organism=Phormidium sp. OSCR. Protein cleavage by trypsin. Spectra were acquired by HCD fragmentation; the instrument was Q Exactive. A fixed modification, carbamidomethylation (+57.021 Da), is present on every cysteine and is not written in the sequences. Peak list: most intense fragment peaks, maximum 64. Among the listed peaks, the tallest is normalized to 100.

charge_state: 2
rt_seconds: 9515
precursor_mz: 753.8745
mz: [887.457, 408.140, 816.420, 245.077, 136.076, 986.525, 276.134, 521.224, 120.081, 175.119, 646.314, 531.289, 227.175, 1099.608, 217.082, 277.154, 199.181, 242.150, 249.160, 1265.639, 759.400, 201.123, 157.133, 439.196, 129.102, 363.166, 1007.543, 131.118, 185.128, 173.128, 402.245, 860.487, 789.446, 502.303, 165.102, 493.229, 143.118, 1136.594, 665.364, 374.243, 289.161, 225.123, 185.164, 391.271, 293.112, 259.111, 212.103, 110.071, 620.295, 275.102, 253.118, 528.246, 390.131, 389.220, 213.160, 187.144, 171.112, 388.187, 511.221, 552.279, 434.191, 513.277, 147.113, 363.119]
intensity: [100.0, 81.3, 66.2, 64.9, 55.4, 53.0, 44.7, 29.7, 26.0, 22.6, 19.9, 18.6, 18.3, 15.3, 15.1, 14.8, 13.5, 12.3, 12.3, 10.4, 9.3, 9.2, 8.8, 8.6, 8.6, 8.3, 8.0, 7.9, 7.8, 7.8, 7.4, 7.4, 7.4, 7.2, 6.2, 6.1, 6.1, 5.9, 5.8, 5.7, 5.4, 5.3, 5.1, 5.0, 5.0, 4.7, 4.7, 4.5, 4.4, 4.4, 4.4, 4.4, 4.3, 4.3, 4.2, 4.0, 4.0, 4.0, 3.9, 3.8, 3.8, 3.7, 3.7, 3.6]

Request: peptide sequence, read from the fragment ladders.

The precursor, m/z 753.8745 with charge state 2+, has neutral mass 1505.734 Da.

y ladder, starting at 19.018 for water plus a proton, read from the C-terminus:
y1 175.119: +156.101 = R
y2 289.161: +114.042 = N
y3 402.245: +113.084 = L/I
y4 531.289: +129.044 = E
y5 646.314: +115.025 = D
y6 759.400: +113.086 = L/I
y7 816.420: +57.020 = G
y8 887.457: +71.037 = A
y9 986.525: +99.068 = V
y10 1099.608: +113.083 = L/I
From the final y ion to the full peptide (MH+): 407.13 = an unassigned stretch

b ladder, read from the N-terminal end, beginning with a proton (1.007):
b2 245.077: +244.070 = possibly D + E, or M(+15.99) + P (order not shown)
b3 408.140: +163.063 = Y
b4 521.224: +113.084 = L/I
b5 620.295: +99.071 = V

Combined: <gap 244.070>YLVAGLDELNR. These steps give only the mass of each gap. L = Leu or Ile.

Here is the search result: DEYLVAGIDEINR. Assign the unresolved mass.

244.070 = DE (calculated 244.070)
The peptide's calculated mass is 1505.736 Da.

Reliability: 99%
Annotation:
Y immonium: 136.076
int. VA-28: 143.118
int. VA: 171.112
y1: 175.119
int. LV-28: 185.164
int. LV: 213.160
a2: 217.082
int. AGI: 242.150
b2: 245.077
int. YL-28: 249.160
int. EY-18: 275.102
int. YL: 277.154
y2: 289.161
int. EY: 293.112
b3-18: 390.131
y3: 402.245
b3: 408.140
a4: 493.229
y4-18: 513.277
b4: 521.224
y4: 531.289
b5: 620.295
y5: 646.314
y6: 759.400
y7: 816.420
y8: 887.457
y9: 986.525
y10: 1099.608